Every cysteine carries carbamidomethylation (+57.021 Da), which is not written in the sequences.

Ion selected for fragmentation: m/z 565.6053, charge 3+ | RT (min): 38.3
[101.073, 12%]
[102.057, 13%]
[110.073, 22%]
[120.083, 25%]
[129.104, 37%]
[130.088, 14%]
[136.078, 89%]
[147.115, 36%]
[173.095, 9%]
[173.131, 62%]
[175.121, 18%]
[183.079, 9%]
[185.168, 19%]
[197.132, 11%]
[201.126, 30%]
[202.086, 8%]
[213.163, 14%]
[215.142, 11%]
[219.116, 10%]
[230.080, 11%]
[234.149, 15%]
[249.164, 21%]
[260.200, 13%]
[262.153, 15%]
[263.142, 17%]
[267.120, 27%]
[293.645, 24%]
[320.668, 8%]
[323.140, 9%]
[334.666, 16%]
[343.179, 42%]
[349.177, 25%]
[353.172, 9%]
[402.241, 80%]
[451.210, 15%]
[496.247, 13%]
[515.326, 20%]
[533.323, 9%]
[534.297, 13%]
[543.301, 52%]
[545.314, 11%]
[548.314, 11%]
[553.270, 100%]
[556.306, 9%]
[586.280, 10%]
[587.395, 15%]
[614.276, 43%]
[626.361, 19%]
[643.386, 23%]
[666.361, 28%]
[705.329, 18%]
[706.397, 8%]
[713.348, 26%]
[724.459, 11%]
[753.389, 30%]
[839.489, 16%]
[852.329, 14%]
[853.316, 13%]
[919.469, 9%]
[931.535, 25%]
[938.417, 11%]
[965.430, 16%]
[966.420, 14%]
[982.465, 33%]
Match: AQHNYVNN[Deamidated]SLGFSDK [0.60] or AQHNYVN[Deamidated]NSLGFSDK [0.35]
These differ only in where the modification sits.
From protein: Lipoteichoic acid synthase (ltaSB, A0A1D2LX46)
What each peak is (best match): 101.073 imm(Q); 110.073 imm(H); 120.083 imm(F); 129.104 y1-H2O; 130.088 y1-NH3; 136.078 imm(Y); 147.115 y1; 183.079 b2-NH3; 349.177 y3; 451.210 b4; 496.247 y4; 553.270 y5; 586.280 a5; 614.276 b5; 666.361 y6; 713.348 b6; 753.389 y7; 965.430 y9-NH3; 982.465 y9

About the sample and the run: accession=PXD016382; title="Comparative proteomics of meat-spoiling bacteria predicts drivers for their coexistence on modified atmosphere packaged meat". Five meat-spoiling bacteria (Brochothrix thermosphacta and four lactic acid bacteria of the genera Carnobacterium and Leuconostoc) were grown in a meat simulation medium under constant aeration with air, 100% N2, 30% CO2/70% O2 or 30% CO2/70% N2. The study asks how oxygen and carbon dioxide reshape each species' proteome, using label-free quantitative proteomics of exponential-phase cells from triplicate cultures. The sample: material: bacterial cells; medium: meat simulation medium; time: exponential growth phase. Enzyme: trypsin. Fragmentation by HCD; spectra measured on Q Exactive HF-X.